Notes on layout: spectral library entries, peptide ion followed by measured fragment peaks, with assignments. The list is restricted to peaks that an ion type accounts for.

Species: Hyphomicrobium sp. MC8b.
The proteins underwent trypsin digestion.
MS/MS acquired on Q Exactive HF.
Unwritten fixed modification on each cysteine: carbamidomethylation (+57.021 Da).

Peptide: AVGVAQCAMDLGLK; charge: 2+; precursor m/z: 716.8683
{101.071, 3} = immonium Q
{129.102, 76} = y1-H2O
{130.086, 5} = y1-NH3
{143.118, 86} = a2
{147.113, 20} = y1
{157.097, 24} = internal VG
{171.112, 70} = b2
{200.103, 23} = internal AQ
{228.134, 100} = b3
{232.075, 6} = internal CA
{256.165, 4} = internal VGV
{260.196, 4} = y2
{286.140, 3} = internal DLG
{289.096, 3} = internal QC
{299.170, 19} = internal VAQ
{299.207, 29} = y3-H2O
{317.217, 26} = y3
{327.200, 12} = b4
{360.133, 12} = internal AQC
{363.114, 4} = internal CAM
{430.302, 53} = y4
{431.169, 4} = internal AQCA
{478.142, 13} = internal CAMD
{509.245, 4} = y9-H2O++
{545.331, 25} = y5
{676.369, 17} = y6
{747.407, 35} = y7
{907.434, 45} = y8
{1018.473, 25} = y9-NH3
{1035.497, 17} = y9
{1106.532, 48} = y10
{1262.622, 17} = y12
ID confidence: 99%

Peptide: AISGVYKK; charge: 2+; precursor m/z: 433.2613
{72.082, 17} = immonium V
{84.081, 54} = immonium K-NH3
{86.097, 96} = immonium L/I
{129.102, 67} = y1-H2O
{130.085, 4} = y1-NH3
{136.076, 18} = immonium Y
{147.113, 10} = y1
{157.134, 100} = a2
{185.128, 18} = b2
{244.128, 19} = internal SGV
{275.208, 12} = y2
{292.165, 20} = internal YK
{438.272, 5} = y3
{594.360, 3} = y5
{681.388, 10} = y6
ID confidence: 98%

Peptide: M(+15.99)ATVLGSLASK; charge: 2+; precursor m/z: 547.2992
{84.081, 15} = immonium K-NH3
{86.097, 100} = immonium L/I
{129.102, 24} = y1-H2O
{130.086, 6} = y1-NH3
{147.112, 9} = y1
{155.081, 14} = b2-CH4SO
{191.084, 16} = a2
{219.079, 15} = b2
{234.145, 6} = y2
{256.130, 3} = b3-CH4SO
{302.115, 5} = b3-H2O
{305.181, 8} = y3
{329.183, 2} = internal GSLA
{562.319, 11} = y6
{675.406, 10} = y7
{774.469, 5} = y8
{789.421, 7} = b8
{860.460, 5} = b9
{875.512, 5} = y9
ID confidence: 99%

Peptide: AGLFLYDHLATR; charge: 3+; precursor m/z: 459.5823
{101.071, 4} = a2
{110.071, 19} = immonium H
{120.081, 100} = immonium F
{129.066, 3} = b2
{136.075, 28} = immonium Y
{158.092, 5} = y1-NH3
{175.119, 30} = y1
{223.155, 4} = internal HL-CO
{233.164, 36} = internal LF-CO
{242.148, 5} = b3
{251.151, 3} = internal HL
{253.094, 9} = internal DH
{261.159, 11} = internal LF
{276.168, 3} = y2
{299.176, 19} = y5++
{318.180, 2} = internal GLF
{347.204, 20} = y3
{356.690, 4} = y6++
{416.156, 10} = internal YDH
{429.216, 4} = y7-H2O++
{438.223, 8} = y7++
{494.765, 4} = y8++
{597.346, 39} = y5
{712.375, 25} = y6
{875.436, 31} = y7
{988.523, 5} = y8
ID confidence: 99%

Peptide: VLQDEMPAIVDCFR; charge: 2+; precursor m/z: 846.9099
{120.081, 22} = immonium F
{141.102, 2} = internal PA-CO
{158.093, 5} = y1-NH3
{169.098, 6} = internal PA
{175.119, 27} = y1
{185.129, 2} = internal AI
{185.165, 18} = a2
{213.160, 8} = b2
{227.067, 6} = internal DE-H2O
{242.150, 6} = internal LQ
{244.092, 13} = internal QD
{245.076, 8} = internal DE
{261.092, 3} = internal EM
{282.182, 5} = internal PAI
{341.220, 2} = b3
{355.125, 2} = internal QDE-H2O
{357.178, 4} = internal LQD
{373.135, 13} = internal QDE
{376.120, 6} = internal DEM
{456.247, 2} = b4
{465.194, 2} = y3-NH3
{482.219, 25} = y3
{597.243, 9} = y4
{696.313, 14} = y5
{809.404, 9} = y6
{880.440, 8} = y7
{960.464, 5} = y8-NH3
{977.488, 100} = y8
{1108.528, 26} = y9
{1237.563, 10} = y10
{1352.599, 19} = y11
{1463.630, 4} = y12-NH3
{1480.668, 2} = y12
ID confidence: 99%